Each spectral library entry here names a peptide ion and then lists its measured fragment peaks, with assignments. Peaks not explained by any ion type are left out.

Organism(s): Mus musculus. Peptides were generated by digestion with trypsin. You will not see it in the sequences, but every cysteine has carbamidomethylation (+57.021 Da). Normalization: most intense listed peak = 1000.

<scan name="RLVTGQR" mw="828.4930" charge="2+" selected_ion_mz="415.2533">
<productMz>112.087 158.092 175.119 286.150 369.256 406.740 461.246 527.330 560.313 655.389 673.399</productMz>
<I>233 196 678 156 146 1000 148 193 271 337 438</I>
<label>"immonium R-NH3" "y1-NH3" "y1" "y2-NH3" "b3" "precursor-NH3^2" "y4" "b5" "y5" "b6" "y6"</label>
</scan>
Certainty: confident